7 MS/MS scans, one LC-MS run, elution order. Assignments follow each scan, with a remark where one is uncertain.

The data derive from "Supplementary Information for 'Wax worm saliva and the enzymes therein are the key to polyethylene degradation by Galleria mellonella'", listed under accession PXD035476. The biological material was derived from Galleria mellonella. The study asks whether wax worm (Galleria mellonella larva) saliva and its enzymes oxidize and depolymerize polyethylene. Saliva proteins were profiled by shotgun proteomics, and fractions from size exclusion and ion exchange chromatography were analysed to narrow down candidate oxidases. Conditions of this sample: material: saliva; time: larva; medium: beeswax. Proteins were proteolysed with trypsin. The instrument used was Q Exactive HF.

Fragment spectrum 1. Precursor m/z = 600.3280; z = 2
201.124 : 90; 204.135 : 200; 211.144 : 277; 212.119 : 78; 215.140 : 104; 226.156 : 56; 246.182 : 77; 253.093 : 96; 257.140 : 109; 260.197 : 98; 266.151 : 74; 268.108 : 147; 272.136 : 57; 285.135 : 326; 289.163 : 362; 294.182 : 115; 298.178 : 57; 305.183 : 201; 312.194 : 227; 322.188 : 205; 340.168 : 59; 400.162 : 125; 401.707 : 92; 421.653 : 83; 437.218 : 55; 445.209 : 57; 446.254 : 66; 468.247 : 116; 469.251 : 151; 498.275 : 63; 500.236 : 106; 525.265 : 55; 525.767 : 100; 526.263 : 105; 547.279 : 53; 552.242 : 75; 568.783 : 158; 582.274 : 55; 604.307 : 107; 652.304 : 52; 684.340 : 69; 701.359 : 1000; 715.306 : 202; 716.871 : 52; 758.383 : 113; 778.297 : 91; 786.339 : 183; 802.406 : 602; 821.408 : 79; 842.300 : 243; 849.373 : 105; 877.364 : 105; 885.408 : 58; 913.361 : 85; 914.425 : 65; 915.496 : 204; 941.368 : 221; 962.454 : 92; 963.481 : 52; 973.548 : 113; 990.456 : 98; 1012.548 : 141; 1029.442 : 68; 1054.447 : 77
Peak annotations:
y(2) +NR: 289.163
y(5) +TVD: 604.307
y(6) +P: 701.359
y(7) +T: 802.406
y(7)++: 401.707
y(8) +I: 915.496
y(9) +P: 1012.548
y(2)-NH3: 272.136
y(6)-NH3: 684.340
b(3)-H2O: 266.151
int. PIT-H2O: 294.182
int. SPI: 298.178
int. PIT: 312.194
Candidate peptides:
  VSPITPTVDNR with an M+1 precursor | confident, 99%
Matched intensity: 35%
From protein: Apyrase-like (LOC113513908, A0ABM3MKM9)

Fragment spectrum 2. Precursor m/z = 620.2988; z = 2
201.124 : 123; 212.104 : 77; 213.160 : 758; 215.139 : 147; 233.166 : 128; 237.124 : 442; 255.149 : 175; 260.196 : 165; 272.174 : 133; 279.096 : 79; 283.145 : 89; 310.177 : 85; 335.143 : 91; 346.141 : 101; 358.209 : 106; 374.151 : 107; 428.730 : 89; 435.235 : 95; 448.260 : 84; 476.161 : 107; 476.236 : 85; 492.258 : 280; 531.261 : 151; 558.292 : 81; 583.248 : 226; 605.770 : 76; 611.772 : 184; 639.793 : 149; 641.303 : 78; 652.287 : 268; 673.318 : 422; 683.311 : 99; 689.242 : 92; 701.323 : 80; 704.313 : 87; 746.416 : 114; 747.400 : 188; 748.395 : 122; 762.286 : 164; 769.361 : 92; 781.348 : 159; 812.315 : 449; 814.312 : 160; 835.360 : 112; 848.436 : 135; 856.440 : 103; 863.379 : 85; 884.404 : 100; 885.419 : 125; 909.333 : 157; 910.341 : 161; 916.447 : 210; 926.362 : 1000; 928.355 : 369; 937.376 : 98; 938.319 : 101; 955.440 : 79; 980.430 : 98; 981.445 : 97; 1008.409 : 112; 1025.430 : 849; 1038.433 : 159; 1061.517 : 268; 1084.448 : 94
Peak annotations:
y(3) +PYR: 435.235
y(4) +G: 492.258
y(5) +C(+57.02): 652.287
y(6) +C(+57.02): 812.315
y(7) +N: 926.362
y(8) +V: 1025.430
b(2) +VL: 213.160
y(7)-NH3: 909.333
y(8)-NH3: 1008.409
int. VNC(+57.02): 374.151
y(7)-NH3 iso1: 910.341
Candidate peptides:
  VLVNC(+57.02)C(+57.02)GPYR with an M+2 precursor | confident, 99%
Matched intensity: 37%

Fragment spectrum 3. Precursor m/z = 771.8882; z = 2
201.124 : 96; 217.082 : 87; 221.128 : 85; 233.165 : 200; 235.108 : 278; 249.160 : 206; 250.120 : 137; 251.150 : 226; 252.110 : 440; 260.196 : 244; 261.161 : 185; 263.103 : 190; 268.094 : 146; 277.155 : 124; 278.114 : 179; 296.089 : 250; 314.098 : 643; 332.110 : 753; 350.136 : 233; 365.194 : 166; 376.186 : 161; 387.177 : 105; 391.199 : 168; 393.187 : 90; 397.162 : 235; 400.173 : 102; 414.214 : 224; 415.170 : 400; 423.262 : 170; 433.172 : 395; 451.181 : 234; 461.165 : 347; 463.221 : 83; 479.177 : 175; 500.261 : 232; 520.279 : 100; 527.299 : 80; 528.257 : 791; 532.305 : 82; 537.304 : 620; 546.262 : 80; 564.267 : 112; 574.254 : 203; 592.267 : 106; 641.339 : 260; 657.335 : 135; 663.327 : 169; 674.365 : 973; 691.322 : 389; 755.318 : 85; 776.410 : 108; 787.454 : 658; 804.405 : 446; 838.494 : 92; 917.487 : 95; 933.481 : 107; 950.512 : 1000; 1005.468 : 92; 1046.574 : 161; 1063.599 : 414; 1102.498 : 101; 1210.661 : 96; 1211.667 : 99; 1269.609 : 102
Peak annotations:
y(2) +IK: 260.196
y(3) +Y: 423.262
y(4) +N: 537.304
y(5) +H: 674.365
y(6) +I: 787.454
y(7) +Y: 950.512
y(8) +L: 1063.599
y(8)++: 532.305
y(9) +F: 1210.661
b(2) +ES: 217.082
b(3) +D: 332.110
b(4) +F: 479.177
b(5) +L: 592.267
b(6) +Y: 755.318
b(8) +IH: 1005.468
y(4)-NH3: 520.279
y(5)-NH3: 657.335
y(7)-NH3: 933.481
y(8)-NH3: 1046.574
b(3)-H2O: 314.098
b(4)-H2O: 461.165
b(5)-H2O: 574.254
b(9)-NH3: 1102.498
a(4): 451.181
a(5): 564.267
int. FL-CO: 233.165
int. DF-CO: 235.108
int. LY-CO: 249.160
int. NY-CO: 250.120
int. IH: 251.150
int. HN: 252.110
int. FL: 261.161
int. DF: 263.103
int. LY: 277.155
int. NY: 278.114
int. SDF: 350.136
int. IHN: 365.194
int. DFL: 376.186
int. NYI: 391.199
int. YIH: 414.214
int. SDFL: 463.221
int. LYIH: 527.299
int. YIHN: 528.257
y(9) iso1: 1211.667
Candidate peptides:
  ESDFLYIHNYIK with an M+1 precursor | confident, 99%
Matched intensity: 75%
From protein: Uncharacterized protein LOC113510482 (LOC113510482, A0A6J1WG68)

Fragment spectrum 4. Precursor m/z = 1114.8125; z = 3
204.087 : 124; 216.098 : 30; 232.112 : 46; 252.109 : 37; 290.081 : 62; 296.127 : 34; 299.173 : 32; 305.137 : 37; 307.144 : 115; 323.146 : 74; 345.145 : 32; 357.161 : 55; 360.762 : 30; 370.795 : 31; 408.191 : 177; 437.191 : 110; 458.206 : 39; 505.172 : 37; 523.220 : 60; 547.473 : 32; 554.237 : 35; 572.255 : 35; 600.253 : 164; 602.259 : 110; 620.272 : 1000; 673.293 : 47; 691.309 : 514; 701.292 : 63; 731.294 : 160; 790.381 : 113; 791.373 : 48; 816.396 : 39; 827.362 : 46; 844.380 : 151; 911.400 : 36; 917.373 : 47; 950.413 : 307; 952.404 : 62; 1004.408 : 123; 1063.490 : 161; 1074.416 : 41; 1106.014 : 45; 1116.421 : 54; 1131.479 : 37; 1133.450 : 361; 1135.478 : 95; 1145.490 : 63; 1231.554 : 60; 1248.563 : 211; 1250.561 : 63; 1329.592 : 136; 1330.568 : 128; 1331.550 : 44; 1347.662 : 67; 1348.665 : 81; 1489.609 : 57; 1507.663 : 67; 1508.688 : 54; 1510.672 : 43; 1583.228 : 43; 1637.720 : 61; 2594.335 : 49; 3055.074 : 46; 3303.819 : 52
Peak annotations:
y(2) +C(+57.02)K: 307.144
y(3) +T: 408.191
y(4) +D: 523.220
y(5) +P: 620.272
y(6) +A: 691.309
y(7) +V: 790.381
y(8) +C(+57.02): 950.413
y(9) +L: 1063.490
y(11) +NA: 1248.563
y(13) +C(+57.02)V: 1507.663
b(3) +NAH: 323.146
b(4) +N: 437.191
b(5) +Y: 600.253
b(6) +M: 731.294
b(7) +L: 844.380
b(8) +C(+57.02): 1004.408
b(9) +E: 1133.450
b(12) +PVC(+57.02): 1489.609
b(15)++ +TNE: 917.373
y(5)-H2O: 602.259
y(6)-H2O: 673.293
y(11)-NH3: 1231.554
b(3)-H2O: 305.137
b(7)-NH3: 827.362
b(9)-NH3: 1116.421
a(5): 572.255
int. TN: 216.098
int. HN: 252.109
int. C(+57.02)E: 290.081
int. NAL: 299.173
int. PVC(+57.02): 357.161
int. PVC(+57.02)T: 458.206
int. C(+57.02)TNE: 505.172
int. PVC(+57.02)TNE: 701.292
Candidate peptides:
  NAHNYMLC(+57.02)EPVC(+57.02)TNEC(+57.02)VNALC(+57.02)VAPDTC(+57.02)K with an M+2 precursor | confident, 99%
Matched intensity: 73%
From protein: EGF-like domain-containing protein (LOC113523011, A0A6J3C0D9)

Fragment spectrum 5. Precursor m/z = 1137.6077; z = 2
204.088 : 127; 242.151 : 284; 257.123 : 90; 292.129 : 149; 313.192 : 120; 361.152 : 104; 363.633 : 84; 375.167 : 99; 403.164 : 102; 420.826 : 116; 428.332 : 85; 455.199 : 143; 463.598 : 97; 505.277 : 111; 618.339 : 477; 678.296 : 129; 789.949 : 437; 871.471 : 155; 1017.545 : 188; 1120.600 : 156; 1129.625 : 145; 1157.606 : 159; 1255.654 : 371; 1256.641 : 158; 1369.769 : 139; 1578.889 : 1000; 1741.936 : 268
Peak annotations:
y(5): 618.339
y(10): 1255.654
y(13) +PLL: 1578.889
y(13)++: 789.949
y(14) +Y: 1741.936
y(14)++: 871.471
b(2) +LQ: 242.151
b(3) +A: 313.192
b(10): 1120.600
int. QAG: 257.123
int. AGY: 292.129
Candidate peptides:
  LQAGYYPLLTTH(+57.02)QIPFAQR | doubtful, 35%
  something unlisted | leaning, 65%

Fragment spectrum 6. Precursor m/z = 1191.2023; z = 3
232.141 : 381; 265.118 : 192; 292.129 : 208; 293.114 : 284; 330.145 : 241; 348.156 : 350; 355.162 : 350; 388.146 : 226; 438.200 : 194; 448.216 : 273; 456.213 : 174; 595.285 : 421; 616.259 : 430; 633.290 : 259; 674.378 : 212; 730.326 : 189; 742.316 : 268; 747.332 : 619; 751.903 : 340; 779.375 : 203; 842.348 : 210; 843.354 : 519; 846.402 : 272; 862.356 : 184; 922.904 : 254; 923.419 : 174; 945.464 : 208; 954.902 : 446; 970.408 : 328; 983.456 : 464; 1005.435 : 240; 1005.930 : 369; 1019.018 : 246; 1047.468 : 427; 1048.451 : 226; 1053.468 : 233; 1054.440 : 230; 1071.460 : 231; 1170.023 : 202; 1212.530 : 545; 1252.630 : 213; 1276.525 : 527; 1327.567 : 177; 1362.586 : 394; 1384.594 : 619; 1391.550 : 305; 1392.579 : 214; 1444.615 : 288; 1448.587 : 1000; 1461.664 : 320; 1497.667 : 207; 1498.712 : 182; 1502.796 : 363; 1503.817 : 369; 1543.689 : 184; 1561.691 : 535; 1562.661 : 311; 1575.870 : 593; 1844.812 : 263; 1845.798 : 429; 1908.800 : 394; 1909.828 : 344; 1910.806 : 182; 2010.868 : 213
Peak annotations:
y(2) +GR: 232.141
y(4) +SE: 448.216
y(5) +F: 595.285
y(6) +M(+15.99): 742.316
y(7) +T: 843.354
y(9) +GF: 1047.468
y(12) +GGD: 1276.525
y(13) +D: 1391.550
y(14) +G: 1448.587
y(18): 1908.800
y(18)++: 954.902
y(19)++ +T: 1005.435
b(4): 388.146
b(6) +LD: 616.259
b(8) +PE: 842.348
b(9) +Q: 970.408
b(10) +T: 1071.460
b(12) +YQ: 1362.586
b(13) +V: 1461.664
y(9)-CH4SO: 983.456
y(12)-CH4SO: 1212.530
y(15)-CH4SO: 1497.667
y(18)-CH4SO: 1844.812
y(18)-CH4SO++: 922.904
b(10)-H2O: 1053.468
b(10)-NH3: 1054.440
b(13)-NH3: 1444.615
b(14)-NH3: 1543.689
int. TY: 265.118
int. YQ: 292.129
int. PSY-H2O: 330.145
int. PSY: 348.156
int. PEQ: 355.162
int. PSYLGD: 633.290
int. PEQTYQ: 747.332
y(19)++ iso1: 1005.930
Candidate peptides:
  N(+0.98)GTNLDPEQTYQVVTPSYLGDGGDGFTM(+15.99)FSEGR with an M+2 precursor | leaning, 65%
  NGTN(+0.98)LDPEQTYQVVTPSYLGDGGDGFTM(+15.99)FSEGR with an M+2 precursor | doubtful, 20%
From protein: apyrase (Apl, A0A3G1T1Q5)

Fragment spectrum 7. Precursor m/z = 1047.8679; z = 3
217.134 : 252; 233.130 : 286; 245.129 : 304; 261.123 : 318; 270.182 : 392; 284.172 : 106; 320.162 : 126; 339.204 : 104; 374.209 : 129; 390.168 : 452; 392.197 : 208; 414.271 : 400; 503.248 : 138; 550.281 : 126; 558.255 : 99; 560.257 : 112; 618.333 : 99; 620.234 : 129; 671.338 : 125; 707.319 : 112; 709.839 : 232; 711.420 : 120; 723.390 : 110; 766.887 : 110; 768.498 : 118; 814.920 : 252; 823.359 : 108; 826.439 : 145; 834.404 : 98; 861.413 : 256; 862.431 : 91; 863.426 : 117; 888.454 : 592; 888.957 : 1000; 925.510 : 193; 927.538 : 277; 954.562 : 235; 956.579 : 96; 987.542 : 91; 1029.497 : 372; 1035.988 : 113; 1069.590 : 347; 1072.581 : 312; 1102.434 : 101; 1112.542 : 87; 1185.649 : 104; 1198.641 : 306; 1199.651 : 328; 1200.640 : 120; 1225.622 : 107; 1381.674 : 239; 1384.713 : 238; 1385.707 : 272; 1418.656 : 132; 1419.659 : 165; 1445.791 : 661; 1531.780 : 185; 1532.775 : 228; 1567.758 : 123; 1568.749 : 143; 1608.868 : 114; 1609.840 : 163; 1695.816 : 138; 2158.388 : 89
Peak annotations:
y(2) +HK: 284.172
y(6): 711.420
y(7) +D: 826.439
y(8) +V: 925.510
y(9) +F: 1072.581
y(10) +L: 1185.649
y(12) +PY: 1445.791
y(12)++: 723.390
y(13) +Y: 1608.868
b(6): 620.234
b(8) +KI: 861.413
b(10) +PA: 1029.497
b(13) +PYE: 1418.656
b(13)++: 709.839
int. IYP: 374.209
int. PYE: 390.168
int. PYEI: 503.248
int. PAPYE: 558.255
int. PAPYEI: 671.338
b(13) iso1: 1419.659
Candidate peptides:
  SDC(+57.02)SGIKIPAPYEIYPYLFVDSNILHK with an M+2 precursor | fairly confident, 90%
Matched intensity: 30%
From protein: Basic juvenile hormone-suppressible protein 1 (LOC113509921, A0A6J1WF64)